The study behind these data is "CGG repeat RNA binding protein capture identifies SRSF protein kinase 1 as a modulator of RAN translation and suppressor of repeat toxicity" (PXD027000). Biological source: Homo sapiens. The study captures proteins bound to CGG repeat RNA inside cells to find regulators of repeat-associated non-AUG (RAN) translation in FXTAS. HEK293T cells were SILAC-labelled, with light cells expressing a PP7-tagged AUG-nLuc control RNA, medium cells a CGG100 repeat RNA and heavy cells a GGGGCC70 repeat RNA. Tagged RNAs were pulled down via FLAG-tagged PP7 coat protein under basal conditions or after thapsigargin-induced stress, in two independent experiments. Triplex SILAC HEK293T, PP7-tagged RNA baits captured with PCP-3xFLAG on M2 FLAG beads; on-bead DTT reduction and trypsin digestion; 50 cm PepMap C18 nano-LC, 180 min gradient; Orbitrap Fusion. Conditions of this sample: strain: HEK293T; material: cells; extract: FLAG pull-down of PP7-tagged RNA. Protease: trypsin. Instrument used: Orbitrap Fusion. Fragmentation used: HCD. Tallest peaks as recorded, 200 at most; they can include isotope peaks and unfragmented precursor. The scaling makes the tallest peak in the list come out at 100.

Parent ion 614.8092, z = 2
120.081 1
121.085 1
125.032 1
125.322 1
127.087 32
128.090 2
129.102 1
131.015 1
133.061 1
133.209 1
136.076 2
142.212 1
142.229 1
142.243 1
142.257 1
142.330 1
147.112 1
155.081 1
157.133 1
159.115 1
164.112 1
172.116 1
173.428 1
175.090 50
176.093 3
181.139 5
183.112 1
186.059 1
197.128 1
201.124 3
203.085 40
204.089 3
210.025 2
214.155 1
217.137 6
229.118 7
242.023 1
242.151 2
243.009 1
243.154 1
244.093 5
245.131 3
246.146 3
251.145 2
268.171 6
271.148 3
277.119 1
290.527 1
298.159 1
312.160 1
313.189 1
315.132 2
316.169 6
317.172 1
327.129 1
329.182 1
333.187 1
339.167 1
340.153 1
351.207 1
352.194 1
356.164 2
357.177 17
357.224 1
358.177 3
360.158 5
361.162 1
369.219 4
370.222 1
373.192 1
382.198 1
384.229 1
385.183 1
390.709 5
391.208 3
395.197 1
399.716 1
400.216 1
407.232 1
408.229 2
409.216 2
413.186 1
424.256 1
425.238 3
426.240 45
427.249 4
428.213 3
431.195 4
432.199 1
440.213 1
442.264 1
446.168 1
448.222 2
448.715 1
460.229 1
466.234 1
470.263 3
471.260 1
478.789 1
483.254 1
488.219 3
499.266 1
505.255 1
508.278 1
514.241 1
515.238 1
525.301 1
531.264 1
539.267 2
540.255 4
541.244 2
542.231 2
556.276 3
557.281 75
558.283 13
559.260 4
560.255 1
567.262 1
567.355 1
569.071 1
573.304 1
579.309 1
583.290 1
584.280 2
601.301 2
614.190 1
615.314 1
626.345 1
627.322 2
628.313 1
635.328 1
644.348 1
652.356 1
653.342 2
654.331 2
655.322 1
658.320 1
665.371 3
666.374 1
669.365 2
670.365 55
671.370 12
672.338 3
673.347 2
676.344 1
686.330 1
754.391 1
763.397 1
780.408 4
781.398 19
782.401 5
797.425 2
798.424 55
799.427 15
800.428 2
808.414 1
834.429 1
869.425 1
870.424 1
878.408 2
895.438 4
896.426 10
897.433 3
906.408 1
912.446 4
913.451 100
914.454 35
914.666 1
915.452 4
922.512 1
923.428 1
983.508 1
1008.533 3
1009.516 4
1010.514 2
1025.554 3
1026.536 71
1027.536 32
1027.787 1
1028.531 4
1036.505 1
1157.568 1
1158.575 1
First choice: AMLDQLMGTSR(+6) (prob. 0.99)
Chemical formula: C43[13C]6H87N15O17S2
Share of listed intensity explained: 84%
Bond coverage: 10 of 10
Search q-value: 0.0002
Protein match: Putative RNA-binding protein Luc7-like 2 (LUC7L2, Q9Y383)
Observed mass: 1227.604 Da
Residues the ladder does not order: none
Peak assignments: 164.112 is y1-NH3, 175.090 is a2, 176.093 is a2 iso1, 181.139 is y1, 201.124 is internal LD-CO, 203.085 is b2, 204.089 is b2 iso1, 214.155 is internal QL-CO, 217.137 is internal ML-CO, 229.118 is internal LD, 242.151 is internal QL, 243.154 is internal QL iso1, 244.093 is internal DQ, 245.131 is internal ML, 251.145 is y2-NH3, 268.171 is y2, 298.159 is b3-H2O, 316.169 is b3, 317.172 is b3 iso1, 351.207 is y3-H2O, 352.194 is y3-NH3, 357.177 is internal LDQ, 358.177 is internal LDQ iso1, 360.158 is internal MLD, 361.162 is internal MLD iso1, 369.219 is y3, 370.222 is y3 iso1, 373.192 is internal QLM, 390.709 is y7-H2O(2+), 391.208 is y7-H2O(2+) iso1, 399.716 is y7(2+), 400.216 is y7(2+) iso1, 408.229 is y4-H2O, 409.216 is y4-NH3, 413.186 is b4-H2O, 426.240 is y4, 431.195 is b4, 432.199 is b4 iso1, 448.222 is y8-H2O(2+), 448.715 is y8-NH3(2+), 470.263 is internal LDQL, 488.219 is internal MLDQ, 505.255 is y9-NH3(2+), 539.267 is y5-H2O, 540.255 is y5-NH3, 541.244 is b5-H2O, 542.231 is b5-NH3, 557.281 is y5, 558.283 is y5 iso1, 559.260 is b5, 644.348 is a6, 652.356 is y6-H2O, 653.342 is y6-NH3, 654.331 is b6-H2O, 670.365 is y6, 671.370 is y6 iso1, 672.338 is b6, 673.347 is b6 iso1, 780.408 is y7-H2O, 781.398 is y7-NH3, 782.401 is y7-NH3 iso1, 798.424 is y7, 799.427 is y7 iso1, 800.428 is y7 iso2, 895.438 is y8-H2O, 896.426 is y8-NH3, 897.433 is y8-NH3 iso1, 913.451 is y8, 914.454 is y8 iso1, 915.452 is y8 iso2, 1008.533 is y9-H2O, 1009.516 is y9-NH3, 1010.514 is y9-NH3 iso1, 1026.536 is y9, 1027.536 is y9 iso1, 1028.531 is y9 iso2, 1157.568 is y10, 1158.575 is y10 iso1